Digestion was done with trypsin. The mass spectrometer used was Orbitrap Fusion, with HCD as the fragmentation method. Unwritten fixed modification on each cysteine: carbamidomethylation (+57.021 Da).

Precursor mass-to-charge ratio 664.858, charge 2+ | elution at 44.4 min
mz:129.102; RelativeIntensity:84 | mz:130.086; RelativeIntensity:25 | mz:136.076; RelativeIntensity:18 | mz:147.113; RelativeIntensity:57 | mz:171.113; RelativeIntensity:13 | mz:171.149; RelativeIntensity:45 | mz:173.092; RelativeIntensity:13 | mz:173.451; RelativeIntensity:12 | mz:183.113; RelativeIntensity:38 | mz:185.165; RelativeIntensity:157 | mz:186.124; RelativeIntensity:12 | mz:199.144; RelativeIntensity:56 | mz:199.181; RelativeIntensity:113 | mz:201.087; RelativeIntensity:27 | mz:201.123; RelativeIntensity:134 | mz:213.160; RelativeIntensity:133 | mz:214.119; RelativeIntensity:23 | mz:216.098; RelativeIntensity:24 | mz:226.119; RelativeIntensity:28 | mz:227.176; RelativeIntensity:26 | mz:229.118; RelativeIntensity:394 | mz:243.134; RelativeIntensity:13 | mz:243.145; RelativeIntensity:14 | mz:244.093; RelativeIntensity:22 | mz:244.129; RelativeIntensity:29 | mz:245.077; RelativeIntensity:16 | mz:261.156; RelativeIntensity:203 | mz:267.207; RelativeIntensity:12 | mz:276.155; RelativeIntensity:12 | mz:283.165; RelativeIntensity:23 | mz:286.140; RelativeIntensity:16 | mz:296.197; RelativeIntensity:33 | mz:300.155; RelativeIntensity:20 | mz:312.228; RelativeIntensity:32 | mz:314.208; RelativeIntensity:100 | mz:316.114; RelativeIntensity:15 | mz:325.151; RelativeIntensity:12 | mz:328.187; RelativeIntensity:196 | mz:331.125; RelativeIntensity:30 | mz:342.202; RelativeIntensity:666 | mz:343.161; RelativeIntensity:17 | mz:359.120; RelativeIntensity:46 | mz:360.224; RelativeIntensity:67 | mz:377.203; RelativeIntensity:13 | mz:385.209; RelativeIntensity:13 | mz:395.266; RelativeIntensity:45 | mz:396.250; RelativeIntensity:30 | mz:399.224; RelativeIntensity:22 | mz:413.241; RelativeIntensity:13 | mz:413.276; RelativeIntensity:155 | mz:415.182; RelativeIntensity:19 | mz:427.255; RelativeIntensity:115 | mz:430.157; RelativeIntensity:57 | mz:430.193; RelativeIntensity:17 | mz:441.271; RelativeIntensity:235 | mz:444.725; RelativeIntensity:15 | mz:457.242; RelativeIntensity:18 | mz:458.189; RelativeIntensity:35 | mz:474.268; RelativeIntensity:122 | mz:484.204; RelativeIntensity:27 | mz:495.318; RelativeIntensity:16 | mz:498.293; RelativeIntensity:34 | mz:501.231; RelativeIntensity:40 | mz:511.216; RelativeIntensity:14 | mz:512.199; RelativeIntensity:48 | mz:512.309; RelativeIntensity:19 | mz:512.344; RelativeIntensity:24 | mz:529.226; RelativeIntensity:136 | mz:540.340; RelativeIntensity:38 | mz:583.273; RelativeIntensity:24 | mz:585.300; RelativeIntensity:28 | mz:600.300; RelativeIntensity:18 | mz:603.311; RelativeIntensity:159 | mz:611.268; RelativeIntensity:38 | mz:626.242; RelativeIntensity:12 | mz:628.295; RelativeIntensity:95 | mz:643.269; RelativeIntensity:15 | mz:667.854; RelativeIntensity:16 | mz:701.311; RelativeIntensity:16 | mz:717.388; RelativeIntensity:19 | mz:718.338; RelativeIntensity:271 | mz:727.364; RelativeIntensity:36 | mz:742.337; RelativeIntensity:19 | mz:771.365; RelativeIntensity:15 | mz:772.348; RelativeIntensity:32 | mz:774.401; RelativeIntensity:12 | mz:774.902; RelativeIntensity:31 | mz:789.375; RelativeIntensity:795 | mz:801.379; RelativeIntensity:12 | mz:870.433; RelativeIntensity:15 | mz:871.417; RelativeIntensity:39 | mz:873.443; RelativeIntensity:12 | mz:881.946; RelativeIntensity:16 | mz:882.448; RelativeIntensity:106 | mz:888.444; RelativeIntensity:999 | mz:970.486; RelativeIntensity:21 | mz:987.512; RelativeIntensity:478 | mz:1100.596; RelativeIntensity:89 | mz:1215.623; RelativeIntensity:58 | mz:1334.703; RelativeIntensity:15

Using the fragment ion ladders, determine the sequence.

Neutral mass 1327.701 Da (precursor m/z 664.858, 2+).

y fragments, read from the C-terminus, starting with one water and one proton (19.018):
y1 147.113: +128.095 = K
y2 261.156: +114.043 = N
y3 360.224: +99.068 = V
y4 474.268: +114.044 = N
y5 603.311: +129.043 = E
y6 718.338: +115.027 = D
y7 789.375: +71.037 = A
y8 888.444: +99.069 = V
y9 987.512: +99.068 = V
y10 1100.596: +113.084 = L/I
y11 1215.623: +115.027 = D
Last y ion to whole peptide (MH+): 113.09 = L/I

b ladder from the N-terminus, baseline proton = 1.007:
b2 229.118: +228.111 = tentatively D + L/I, or E + V, or M + P, order unknown
b3 342.202: +113.084 = L/I
b4 441.271: +99.069 = V
b5 540.340: +99.069 = V

The peptide matched here is LDIVVADENVNK; its mass is calculated as 1327.698 Da. Note that the steps do not separate L from I.

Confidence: 99%
Labelled peaks: 147.113 = y1 | 261.156 = y2 | 360.224 = y3 | 474.268 = y4 | 603.311 = y5 | 718.338 = y6 | 789.375 = y7 | 888.444 = y8 | 444.725 = y8^2+ | 987.512 = y9 | 1100.596 = y10 | 1215.623 = y11 | 229.118 = b2 | 342.202 = b3 | 441.271 = b4 | 540.340 = b5 | 129.102 = y1-H2O | 130.086 = y1-NH3 | 243.145 = y2-H2O | 244.129 = y2-NH3 | 457.242 = y4-NH3 | 585.300 = y5-H2O | 701.311 = y6-NH3 | 771.365 = y7-H2O | 772.348 = y7-NH3 | 870.433 = y8-H2O | 871.417 = y8-NH3 | 970.486 = y9-NH3 | 201.123 = a2 | 314.208 = a3 | 413.276 = a4 | 512.344 = a5 | 171.113 = int(VA) | 171.149 = int(VV-CO) | 185.165 = int(IV-CO) | 186.124 = int(NV-CO) | 199.144 = int(VV) | 213.160 = int(IV) | 214.119 = int(NV) | 216.098 = int(EN-CO) | 244.093 = int(EN) | 245.077 = int(DE) | 286.140 = int(VAD) | 312.228 = int(IVV) | 316.114 = int(ADE) | 325.151 = int(ENV-H2O) | 328.187 = int(DIV) | 343.161 = int(ENV) | 359.120 = int(DEN) | 385.209 = int(VVAD) | 415.182 = int(VADE) | 427.255 = int(DIVV) | 430.157 = int(ADEN) | 458.189 = int(DENV)